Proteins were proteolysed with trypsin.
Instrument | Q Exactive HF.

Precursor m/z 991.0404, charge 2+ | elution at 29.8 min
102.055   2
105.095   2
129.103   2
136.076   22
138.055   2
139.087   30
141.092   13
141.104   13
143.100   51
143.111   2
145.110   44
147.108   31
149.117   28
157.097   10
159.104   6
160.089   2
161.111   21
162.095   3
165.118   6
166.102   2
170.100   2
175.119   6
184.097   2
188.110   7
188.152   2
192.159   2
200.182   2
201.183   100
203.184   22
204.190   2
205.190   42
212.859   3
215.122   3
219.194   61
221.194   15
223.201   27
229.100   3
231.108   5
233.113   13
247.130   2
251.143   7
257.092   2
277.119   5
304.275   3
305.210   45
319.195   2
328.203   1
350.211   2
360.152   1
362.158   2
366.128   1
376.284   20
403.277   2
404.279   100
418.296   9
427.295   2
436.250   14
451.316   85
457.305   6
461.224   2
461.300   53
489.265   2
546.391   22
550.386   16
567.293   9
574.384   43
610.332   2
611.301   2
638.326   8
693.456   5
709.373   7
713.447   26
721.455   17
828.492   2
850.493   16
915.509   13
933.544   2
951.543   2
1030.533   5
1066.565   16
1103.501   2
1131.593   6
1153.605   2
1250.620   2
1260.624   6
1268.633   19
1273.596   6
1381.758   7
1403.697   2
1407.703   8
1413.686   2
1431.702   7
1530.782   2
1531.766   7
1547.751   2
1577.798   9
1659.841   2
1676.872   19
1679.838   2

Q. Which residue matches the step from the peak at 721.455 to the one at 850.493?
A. Gap of 129.038 observed, consistent with residue mass 129.043 for glutamate (E).

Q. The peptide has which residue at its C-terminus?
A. The residue is lysine (K).

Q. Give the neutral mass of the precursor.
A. It comes to 1980.066 Da, via (m/z − 1.00728) × 2.

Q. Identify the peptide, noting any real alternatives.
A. (itraq8)-VGIFETDSDYVK(itraq8), 99%

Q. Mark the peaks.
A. 102.055 (imm E), 136.076 (imm Y), 277.119 (internal-FE), 305.210 (tag ion), 366.128 (internal-SDY), 376.284 (a1), 404.279 (b1), 451.316 (y1), 461.300 (b2), 546.391 (a3), 550.386 (y2), 574.384 (b3), 693.456 (a4), 713.447 (y3), 721.455 (b4), 850.493 (b5), 915.509 (y5), 933.544 (b6-H2O), 951.543 (b6), 1030.533 (y6), 1066.565 (b7), 1131.593 (y7), 1153.605 (b8), 1250.620 (b9-H2O), 1260.624 (y8), 1268.633 (b9), 1403.697 (a10), 1407.703 (y9), 1413.686 (b10-H2O), 1431.702 (b10), 1530.782 (b11), 1577.798 (y11)

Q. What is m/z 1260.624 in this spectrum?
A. m/z 1260.624 is assigned as y8, that is, the last 8 residues (ETDSDYVK), charge 1+.

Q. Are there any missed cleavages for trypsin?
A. No, none.